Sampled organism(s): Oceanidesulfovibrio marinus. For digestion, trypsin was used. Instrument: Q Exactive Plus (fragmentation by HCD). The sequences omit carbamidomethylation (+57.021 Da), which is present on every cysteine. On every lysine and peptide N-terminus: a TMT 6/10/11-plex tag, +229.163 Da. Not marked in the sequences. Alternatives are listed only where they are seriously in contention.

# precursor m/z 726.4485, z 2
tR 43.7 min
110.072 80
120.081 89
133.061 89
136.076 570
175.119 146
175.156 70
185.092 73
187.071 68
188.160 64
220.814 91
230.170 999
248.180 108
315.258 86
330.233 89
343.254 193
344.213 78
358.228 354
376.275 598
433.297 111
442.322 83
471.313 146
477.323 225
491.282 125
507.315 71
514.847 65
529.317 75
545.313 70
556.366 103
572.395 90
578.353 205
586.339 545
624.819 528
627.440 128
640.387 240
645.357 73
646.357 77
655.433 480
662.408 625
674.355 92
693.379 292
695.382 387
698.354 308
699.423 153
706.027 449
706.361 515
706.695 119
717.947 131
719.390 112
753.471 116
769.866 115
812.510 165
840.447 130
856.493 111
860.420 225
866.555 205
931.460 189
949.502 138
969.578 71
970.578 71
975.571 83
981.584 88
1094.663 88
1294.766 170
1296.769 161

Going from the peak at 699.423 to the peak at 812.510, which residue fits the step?
Gap of 113.087 observed, consistent with residue mass 113.084 for leucine or isoleucine (L/I).

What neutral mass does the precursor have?
Using (m/z − 1.00728) × 2, the mass is 1450.882 Da.

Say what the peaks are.
136.076 (Y immonium), 230.170 (cleaved tag), 330.233 (a1), 358.228 (b1), 376.275 (y1), 471.313 (b2), 477.323 (y2), 586.339 (b3), 640.387 (y3), 699.423 (b4), 753.471 (y4), 812.510 (b5), 866.555 (y5), 975.571 (b6), 981.584 (y6), 1094.663 (y7)

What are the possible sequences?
{"QLDLLYTK": "confident"}

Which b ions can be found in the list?
b1, b2, b3, b4, b5 and b6.

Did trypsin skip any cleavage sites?
No missed sites.

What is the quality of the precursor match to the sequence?
Calc. m/z 726.4473, error +1.6 ppm.